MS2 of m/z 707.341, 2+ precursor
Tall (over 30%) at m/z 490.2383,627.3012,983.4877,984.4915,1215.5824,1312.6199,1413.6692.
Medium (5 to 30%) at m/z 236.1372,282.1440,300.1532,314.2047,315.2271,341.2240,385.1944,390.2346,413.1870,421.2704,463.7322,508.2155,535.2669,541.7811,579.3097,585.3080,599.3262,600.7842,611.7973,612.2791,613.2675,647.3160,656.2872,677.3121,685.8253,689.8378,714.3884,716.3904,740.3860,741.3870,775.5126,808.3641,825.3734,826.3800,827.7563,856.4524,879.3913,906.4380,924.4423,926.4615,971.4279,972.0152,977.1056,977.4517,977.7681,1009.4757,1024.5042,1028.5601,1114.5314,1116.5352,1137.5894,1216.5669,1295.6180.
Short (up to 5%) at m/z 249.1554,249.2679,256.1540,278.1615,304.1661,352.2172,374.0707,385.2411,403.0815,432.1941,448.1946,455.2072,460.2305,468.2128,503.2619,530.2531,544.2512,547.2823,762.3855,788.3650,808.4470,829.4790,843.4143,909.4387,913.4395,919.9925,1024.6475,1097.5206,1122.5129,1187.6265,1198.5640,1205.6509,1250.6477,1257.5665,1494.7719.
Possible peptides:
1. TPTMGWLHWER [very strong, 99%]
Elemental formula: C65H92N18O16S | Monoisotopic mass: 1412.6659 Da | Explained intensity: 57% | Cleavages seen: 9 of 10 | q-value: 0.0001 | Stretches of unproven order: E10-R11
Peak assignments: 1413.6692 (prec+) | 1215.5824 (y9+) | 1312.6199 (y10+) | 984.4915 (y7+ isotope) | 627.3012 (y4+) | 490.2383 (y3+) | 983.4877 (y7+) | 1114.5314 (y8+) | 926.4615 (y6+) | 413.1870 (b4-H2O+) | 924.4423 (b8+) | 1295.6180 (y10-NH3+) | 740.3860 (y5+) | 300.1532 (b3+) | 656.2872 (b6-H2O+) | 282.1440 (b3-H2O+) | 906.4380 (b8-H2O+) | 463.7322 (y6++) | 909.4387 (y6-NH3+) | 304.1661 (y2+) | 1198.5640 (y9-NH3+)

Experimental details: The biological source of the sample is Homo sapiens. The study examines how metabolic syndrome relates to restenosis after stenting in peripheral arterial disease, profiling the proteome and lysine 2-hydroxyisobutyrylation (Khib) in human femoral artery tissue. Whole-proteome and Khib-modified peptide analyses were performed on restenotic vessels from patients with and without metabolic syndrome. Digested with trypsin. MS used: timsTOF Pro. Multiply charged fragments may be listed at their singly charged m/z, since the data were charge-deconvoluted.